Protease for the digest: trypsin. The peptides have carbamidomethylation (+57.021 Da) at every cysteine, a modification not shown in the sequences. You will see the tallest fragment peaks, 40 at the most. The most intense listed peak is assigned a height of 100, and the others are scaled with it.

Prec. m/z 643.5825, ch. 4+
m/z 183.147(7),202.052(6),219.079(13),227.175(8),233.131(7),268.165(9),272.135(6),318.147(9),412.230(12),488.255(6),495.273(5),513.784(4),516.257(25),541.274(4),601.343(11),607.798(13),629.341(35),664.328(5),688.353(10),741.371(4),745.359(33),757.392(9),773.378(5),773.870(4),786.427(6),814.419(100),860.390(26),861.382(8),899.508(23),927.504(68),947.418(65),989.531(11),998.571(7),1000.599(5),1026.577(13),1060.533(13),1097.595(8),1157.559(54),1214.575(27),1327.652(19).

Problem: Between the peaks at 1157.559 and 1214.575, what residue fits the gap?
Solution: Observed 57.016, residue mass 57.021, matched to glycine (G).

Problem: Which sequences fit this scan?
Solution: DRPFLQGLVAM[Oxidation]LGPLSN[Deamidated]GFEHQK
Confidence: secure, 99%

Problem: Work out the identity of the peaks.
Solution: 814.42 [b7], 927.50 [b8], 947.42 [y8], 1157.56 [y10], 629.34 [b5], 745.36 [y6], 1214.58 [y11], 860.39 [y7], 516.26 [b4], 899.51 [a8], 1327.65 [y12], 219.08 [internal-AM[Oxidation]], 1026.58 [b9], 607.80 [y11(2+)], 412.23 [y3], 601.34 [a5], 688.35 [y5], 757.39 [b6], 318.15 [internal-VAM[Oxidation]], 268.17 [internal-LGP], 1097.60 [b10], 998.57 [a9], 786.43 [a7], 272.14 [b2], 664.33 [y12(2+)], 773.38 [y14(2+)], 541.27 [y4], 741.37 [y14-CH4SO(2+)], 513.78 [b9(2+)]